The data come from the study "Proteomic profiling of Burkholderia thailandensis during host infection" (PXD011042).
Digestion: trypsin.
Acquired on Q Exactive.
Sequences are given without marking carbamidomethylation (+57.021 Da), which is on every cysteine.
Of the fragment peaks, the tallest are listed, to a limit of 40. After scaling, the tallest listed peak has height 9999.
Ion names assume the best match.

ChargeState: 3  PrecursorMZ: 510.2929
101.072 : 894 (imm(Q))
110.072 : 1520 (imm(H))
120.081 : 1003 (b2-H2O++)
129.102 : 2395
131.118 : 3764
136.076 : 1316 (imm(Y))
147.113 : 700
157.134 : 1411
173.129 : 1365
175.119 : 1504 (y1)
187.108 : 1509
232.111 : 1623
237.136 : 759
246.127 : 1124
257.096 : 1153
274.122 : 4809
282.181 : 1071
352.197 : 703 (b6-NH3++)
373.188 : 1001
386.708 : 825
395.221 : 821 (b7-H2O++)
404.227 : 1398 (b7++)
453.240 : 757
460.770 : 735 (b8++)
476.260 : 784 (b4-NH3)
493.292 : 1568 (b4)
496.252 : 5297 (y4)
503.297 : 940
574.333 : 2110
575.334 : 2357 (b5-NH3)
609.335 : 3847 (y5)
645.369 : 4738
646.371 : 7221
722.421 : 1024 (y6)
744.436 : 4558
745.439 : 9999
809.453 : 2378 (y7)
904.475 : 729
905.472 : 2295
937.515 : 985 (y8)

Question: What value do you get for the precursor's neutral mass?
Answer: 1527.857 Da, the result of (m/z minus 1.00728) times 3.

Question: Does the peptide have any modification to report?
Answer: No, nothing to report.

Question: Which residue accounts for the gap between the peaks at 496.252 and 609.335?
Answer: Observed 113.083, residue mass 113.084, matched to leucine or isoleucine (L/I).

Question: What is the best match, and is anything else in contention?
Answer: KQVHVQSLISAYR
Chance of being right: 99%
Competing matches: none found